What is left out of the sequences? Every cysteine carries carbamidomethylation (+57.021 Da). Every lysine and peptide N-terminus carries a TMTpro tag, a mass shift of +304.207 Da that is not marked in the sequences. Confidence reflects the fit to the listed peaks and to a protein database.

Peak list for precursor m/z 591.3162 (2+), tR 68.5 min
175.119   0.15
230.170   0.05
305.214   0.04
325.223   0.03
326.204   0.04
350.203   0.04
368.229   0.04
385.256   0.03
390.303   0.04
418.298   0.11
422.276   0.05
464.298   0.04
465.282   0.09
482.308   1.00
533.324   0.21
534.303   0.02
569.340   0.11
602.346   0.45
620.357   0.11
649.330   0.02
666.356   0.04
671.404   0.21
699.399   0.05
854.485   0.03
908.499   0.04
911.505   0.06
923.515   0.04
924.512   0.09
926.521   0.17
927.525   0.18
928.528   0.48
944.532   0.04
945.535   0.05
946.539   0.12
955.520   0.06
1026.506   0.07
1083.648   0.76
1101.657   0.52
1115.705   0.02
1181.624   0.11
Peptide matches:
1. IDS(ph)PPIR - very strong, 99%
Formula: C43[13C]7H86N11[15N]2O17P
Calculated monoisotopic mass: 1180.6178 Da
Precursor error: +0.1 ppm
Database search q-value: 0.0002
Protein match: SLIT-ROBO Rho GTPase-activating protein 1 (Srgap1, Q91Z69)
Location: 907-913
Taxon: Mus musculus
Precursor neutral mass: 1180.618 Da
Ions assigned:
175.119 y1
385.256 y3
482.308 y4
418.298 b1
533.324 b2
368.229 y3-NH3
464.298 y4-H2O
465.282 y4-NH3
666.356 y6-H3PO4
602.346 b3-H3PO4
699.399 b4-H3PO4
390.303 a1
1181.624 p
305.214 tag ion

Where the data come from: The biological material was derived from Mus musculus. Experimental condition: material: chondrocytes; extract: phosphopeptide enriched (Fe-NTA); fraction: 04. Digest: trypsin. Tandem mass spectra were obtained on Orbitrap Fusion Lumos.